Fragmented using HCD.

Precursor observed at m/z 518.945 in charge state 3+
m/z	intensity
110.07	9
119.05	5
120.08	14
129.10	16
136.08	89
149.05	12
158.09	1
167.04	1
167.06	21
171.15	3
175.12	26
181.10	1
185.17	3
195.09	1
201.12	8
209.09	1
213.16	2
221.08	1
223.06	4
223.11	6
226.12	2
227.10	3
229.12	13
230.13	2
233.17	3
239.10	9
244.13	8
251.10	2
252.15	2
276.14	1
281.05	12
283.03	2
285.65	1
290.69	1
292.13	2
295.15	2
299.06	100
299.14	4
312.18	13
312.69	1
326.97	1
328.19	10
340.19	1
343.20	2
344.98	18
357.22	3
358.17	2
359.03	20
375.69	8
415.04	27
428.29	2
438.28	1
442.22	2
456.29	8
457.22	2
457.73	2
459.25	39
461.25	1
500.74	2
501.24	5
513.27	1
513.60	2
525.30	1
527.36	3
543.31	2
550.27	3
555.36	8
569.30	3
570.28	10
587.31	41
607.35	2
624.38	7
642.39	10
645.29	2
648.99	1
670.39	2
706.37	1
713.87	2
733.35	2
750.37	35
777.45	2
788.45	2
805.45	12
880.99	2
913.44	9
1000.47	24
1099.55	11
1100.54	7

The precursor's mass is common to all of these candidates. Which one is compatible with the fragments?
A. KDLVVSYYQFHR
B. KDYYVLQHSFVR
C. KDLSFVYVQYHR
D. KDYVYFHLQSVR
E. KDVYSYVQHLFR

The peptide is KDLVVSYYQFHR (A). Matching the b and y ions to the spectrum gives 20 for A, 3 for B, 5 for C, 3 for D and 4 for E.

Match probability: 99%
Fragment ions:
110.07 → immonium H
120.08 → immonium F
136.08 → immonium Y
158.09 → y1-NH3
175.12 → y1
185.17 → int(LV-CO)
201.12 → int(DL-CO)
213.16 → int(LV)
223.11 → int(SY-CO)
226.12 → b2-H2O
227.10 → b2-NH3
229.12 → int(DL)
230.13 → y3^2
244.13 → b2
251.10 → int(SY)
276.14 → int(QF)
285.65 → y4-NH3^2
292.13 → int(YQ)
295.15 → y2-NH3
312.18 → y2
312.69 → b6-H2O^2
328.19 → int(DLV)
340.19 → b3-NH3
357.22 → b3
375.69 → y5^2
428.29 → a4
438.28 → b4-H2O
442.22 → y3-NH3
456.29 → b4
457.22 → y6^2
459.25 → y3
500.74 → y7^2
513.27 → precursor-NH3^3
513.60 → precursor-NH3^3+i
527.36 → a5
550.27 → y8^2
555.36 → b5
569.30 → y4-H2O
570.28 → y4-NH3
587.31 → y4
624.38 → b6-H2O
642.39 → b6
713.87 → y11^2
733.35 → y5-NH3
750.37 → y5
777.45 → a7
805.45 → b7
913.44 → y6
1000.47 → y7
1099.55 → y8